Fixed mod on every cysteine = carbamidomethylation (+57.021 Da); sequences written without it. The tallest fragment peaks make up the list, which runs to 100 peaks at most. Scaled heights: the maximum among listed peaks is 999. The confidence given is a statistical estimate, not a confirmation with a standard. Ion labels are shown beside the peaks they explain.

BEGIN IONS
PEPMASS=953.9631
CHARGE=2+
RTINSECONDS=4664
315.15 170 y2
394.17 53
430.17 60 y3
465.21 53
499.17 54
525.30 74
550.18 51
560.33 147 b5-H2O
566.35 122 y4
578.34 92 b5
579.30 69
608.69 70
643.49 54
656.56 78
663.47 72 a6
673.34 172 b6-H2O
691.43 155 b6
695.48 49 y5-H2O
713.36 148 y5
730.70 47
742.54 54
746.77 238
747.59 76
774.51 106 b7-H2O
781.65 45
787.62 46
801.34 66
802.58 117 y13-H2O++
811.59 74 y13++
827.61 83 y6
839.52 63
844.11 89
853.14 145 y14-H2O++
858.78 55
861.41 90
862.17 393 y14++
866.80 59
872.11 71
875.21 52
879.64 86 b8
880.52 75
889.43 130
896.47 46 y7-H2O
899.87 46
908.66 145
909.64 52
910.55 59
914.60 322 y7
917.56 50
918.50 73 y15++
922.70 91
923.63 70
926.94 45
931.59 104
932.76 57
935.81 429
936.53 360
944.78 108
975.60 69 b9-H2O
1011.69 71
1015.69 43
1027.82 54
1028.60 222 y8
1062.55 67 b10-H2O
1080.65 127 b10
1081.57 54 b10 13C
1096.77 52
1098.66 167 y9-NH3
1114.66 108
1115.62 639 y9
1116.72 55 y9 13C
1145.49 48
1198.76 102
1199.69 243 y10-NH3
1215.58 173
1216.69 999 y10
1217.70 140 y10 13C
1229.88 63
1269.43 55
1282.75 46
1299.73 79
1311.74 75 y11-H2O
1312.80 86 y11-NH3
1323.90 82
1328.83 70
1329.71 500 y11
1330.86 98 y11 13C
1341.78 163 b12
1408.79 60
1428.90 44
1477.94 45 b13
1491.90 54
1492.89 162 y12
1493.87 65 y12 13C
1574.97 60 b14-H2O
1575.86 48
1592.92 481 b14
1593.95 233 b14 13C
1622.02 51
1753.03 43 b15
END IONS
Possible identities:
1. ALTEYLTSNSNFK(+8.01)DCK(+8.01) - 99%
Modifications: a heavy SILAC label on K13 and a heavy SILAC label on K16; Chemical formula: C69[13C]12H127N17[15N]4O29S; Monoisotopic mass: 1905.9113 Da; Error: +0.2 ppm; Matched intensity: 61%; Neutral mass: 1905.912 Da

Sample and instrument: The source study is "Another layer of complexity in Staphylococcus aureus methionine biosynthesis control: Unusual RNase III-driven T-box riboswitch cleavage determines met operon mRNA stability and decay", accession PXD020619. Sampled organism(s): Staphylococcus aureus subsp. aureus str. Newman. Enzyme: trypsin. MS2 fragmentation method: CID. Fragment m/z values are accurate only to about 0.5.